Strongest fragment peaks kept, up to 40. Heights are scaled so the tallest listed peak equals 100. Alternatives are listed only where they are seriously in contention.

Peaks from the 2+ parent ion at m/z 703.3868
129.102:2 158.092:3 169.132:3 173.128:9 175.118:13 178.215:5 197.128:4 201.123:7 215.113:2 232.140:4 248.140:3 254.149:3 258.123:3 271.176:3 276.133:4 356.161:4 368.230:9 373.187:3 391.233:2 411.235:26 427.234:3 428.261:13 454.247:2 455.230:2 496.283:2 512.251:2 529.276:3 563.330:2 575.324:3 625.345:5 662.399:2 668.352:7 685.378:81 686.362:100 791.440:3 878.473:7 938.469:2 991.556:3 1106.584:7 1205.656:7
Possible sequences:
- TVVDLSEVYKPR, probability 0.99
Mods: none
Calculated monoisotopic mass: 1404.7613 Da
Precursor mass error: -1.6 ppm
Bonds covered: 8 of 11
Source protein: Coiled-coil domain-containing protein 93 (CCDC93, Q567U6)
Location: 168-179
Species: Homo sapiens
Peak labels: y1 (175.118), y4 (563.330), y5 (662.399), y6 (791.440), y7 (878.473), y8 (991.556), y8++ (496.283), y9 (1106.584), y10 (1205.656), b2 (201.123), y1-NH3 (158.092), a2 (173.128)

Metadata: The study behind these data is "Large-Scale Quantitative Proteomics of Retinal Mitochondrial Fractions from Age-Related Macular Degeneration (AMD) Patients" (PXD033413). The sample material stems from Homo sapiens. Conditions of this sample: material: retinal pigment epithelium, organelle-enriched fraction; clinical group: early AMD (Minnesota Grading System stage 2). The peptides result from digestion with trypsin. Which instrument? Orbitrap Fusion Lumos.